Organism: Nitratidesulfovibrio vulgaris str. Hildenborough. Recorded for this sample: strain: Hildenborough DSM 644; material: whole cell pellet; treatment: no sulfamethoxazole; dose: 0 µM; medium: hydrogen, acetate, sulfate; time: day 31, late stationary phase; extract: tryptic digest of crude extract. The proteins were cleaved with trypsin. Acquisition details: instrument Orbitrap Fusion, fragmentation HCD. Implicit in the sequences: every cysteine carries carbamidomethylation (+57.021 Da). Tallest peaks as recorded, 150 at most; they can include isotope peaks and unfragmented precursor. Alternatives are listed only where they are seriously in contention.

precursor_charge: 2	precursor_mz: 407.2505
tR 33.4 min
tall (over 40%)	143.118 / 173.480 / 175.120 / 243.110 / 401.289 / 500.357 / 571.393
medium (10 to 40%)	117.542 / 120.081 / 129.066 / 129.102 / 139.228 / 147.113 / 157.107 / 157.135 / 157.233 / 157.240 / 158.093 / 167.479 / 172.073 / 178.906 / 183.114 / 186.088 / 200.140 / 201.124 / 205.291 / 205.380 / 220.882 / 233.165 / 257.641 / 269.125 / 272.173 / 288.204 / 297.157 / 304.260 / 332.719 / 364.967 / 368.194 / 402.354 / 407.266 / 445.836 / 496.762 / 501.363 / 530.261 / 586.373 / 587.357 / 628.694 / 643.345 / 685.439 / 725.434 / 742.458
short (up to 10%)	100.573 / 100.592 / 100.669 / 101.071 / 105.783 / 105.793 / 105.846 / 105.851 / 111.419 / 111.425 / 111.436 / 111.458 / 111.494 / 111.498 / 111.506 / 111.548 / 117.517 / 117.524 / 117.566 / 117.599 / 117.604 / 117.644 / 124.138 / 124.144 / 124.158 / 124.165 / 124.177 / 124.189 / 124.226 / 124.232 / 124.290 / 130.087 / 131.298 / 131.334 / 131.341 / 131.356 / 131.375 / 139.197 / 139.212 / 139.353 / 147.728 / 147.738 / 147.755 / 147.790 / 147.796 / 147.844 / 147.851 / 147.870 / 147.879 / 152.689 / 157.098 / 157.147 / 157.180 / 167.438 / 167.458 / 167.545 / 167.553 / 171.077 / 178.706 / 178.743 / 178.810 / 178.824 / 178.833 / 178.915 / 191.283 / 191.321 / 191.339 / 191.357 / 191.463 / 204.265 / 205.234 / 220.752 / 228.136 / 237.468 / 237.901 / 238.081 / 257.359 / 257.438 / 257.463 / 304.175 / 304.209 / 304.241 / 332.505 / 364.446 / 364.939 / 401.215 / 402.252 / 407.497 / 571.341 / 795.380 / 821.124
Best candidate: AGNAVILR
Match probability: 0.99
Modified residues: none; Molecular formula: C35H64N12O10; Calculated monoisotopic mass: 812.4868 Da; Precursor mass error: -0.5 ppm; Cleavages seen: 7 of 7; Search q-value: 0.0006; Precursor neutral mass: 812.486 Da; Order not shown by the fragments: none
Assigned peaks: y3 at 401.289, y4 at 500.357, y1 at 175.120, y5 at 571.393, b3 at 243.110, y2 at 288.204, y6 at 685.439, y1-NH3 at 158.093, y7 at 742.458, y7-NH3 at 725.434, b2 at 129.066, y4 isotope at 501.363, a2 at 101.071